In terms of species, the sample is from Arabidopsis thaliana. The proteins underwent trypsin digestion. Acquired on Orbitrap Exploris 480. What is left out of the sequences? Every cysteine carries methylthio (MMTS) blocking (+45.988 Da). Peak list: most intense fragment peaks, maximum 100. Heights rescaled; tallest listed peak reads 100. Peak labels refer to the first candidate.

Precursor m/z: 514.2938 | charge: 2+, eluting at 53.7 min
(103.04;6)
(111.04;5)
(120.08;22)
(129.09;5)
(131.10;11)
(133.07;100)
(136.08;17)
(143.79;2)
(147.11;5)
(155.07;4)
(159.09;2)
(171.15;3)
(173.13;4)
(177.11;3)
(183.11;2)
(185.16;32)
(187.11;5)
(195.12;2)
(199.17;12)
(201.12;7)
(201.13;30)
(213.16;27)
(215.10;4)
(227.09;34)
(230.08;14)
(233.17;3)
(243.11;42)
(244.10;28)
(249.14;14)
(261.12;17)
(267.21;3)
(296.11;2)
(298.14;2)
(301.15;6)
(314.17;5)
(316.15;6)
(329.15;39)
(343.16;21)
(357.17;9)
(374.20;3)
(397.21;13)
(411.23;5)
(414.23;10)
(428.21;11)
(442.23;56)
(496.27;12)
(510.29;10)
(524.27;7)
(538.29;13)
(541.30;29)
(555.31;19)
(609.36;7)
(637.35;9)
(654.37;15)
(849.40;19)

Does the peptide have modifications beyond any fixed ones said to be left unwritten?
None to report.

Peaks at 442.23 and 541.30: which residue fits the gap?
Here the gap is 99.07, a match for valine (V) with its residue mass of 99.07.

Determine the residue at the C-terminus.
Asparagine, i.e. N.

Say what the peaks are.
261.12: y2+
374.20: y3+
213.16: b2+
442.23: b4+
541.30: b5+
243.11: y2-H2O+
244.10: y2-NH3+
524.27: b5-NH3+
637.35: b6-NH3+
185.16: a2+
414.23: a4+
343.16: int(LND)

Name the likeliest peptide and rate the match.
VLNDVLLQN (0.99)

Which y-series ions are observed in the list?
y2 and y3.

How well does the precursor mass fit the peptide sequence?
Expected m/z 514.2928; deviation +2.0 ppm.